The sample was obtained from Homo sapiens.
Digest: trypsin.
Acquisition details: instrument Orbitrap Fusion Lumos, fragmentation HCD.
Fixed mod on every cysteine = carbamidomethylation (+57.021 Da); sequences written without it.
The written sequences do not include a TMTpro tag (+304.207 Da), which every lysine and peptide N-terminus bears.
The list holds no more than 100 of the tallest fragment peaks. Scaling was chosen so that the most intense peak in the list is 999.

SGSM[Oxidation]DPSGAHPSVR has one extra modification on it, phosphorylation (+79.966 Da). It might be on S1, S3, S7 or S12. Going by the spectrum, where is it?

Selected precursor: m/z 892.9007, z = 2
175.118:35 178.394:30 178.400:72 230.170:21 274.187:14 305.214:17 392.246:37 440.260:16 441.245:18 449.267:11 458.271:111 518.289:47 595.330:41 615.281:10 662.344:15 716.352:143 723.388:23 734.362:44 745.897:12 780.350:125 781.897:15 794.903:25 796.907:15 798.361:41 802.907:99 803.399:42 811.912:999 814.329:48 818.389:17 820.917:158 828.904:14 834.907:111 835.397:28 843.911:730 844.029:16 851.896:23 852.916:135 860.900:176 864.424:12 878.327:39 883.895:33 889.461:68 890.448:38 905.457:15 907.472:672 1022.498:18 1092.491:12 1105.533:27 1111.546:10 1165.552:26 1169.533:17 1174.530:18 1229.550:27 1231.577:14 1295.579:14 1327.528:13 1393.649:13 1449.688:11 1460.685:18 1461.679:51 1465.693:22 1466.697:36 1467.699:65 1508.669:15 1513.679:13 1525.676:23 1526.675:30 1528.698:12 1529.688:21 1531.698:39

When tested against b1+ at 392.246 and b2+ at 449.267, the placement at S3 holds and the placement at S1 does not. Checked against b5+ at 878.327, y9+ at 907.472 and y10+ at 1022.498: S3 fits, no fit for S7. y4+ at 458.271, y5+ at 595.330 and y9+ at 907.472 can be explained by S3 but not by S12. The residue carrying it is S3: SGS[Phospho]M[Oxidation]DPSGAHPSVR.

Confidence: very strong, 99%
Marked peaks: 175.118 = y1+ | 274.187 = y2+ | 305.214 = intact tag | 392.246 = b1+ | 440.260 = y4-H2O+ | 441.245 = y4-NH3+ | 449.267 = b2+ | 458.271 = y4+ | 518.289 = b3-H3PO4+ | 595.330 = y5+ | 615.281 = b10-H3PO4++ | 723.388 = y7+ | 780.350 = b5-H3PO4+ | 814.329 = b5-CH4SO+ | 843.911 = precursor-H3PO4++ | 860.900 = precursor-CH4SO++ | 878.327 = b5+ | 883.895 = precursor-H2O++ | 889.461 = y9-H2O+ | 890.448 = y9-NH3+ | 907.472 = y9+ | 1022.498 = y10+ | 1092.491 = b9-H3PO4+ | 1105.533 = y11-CH4SO+ | 1169.533 = y11+ | 1229.550 = b10-H3PO4+ | 1295.579 = y13-H3PO4+ | 1327.528 = b10+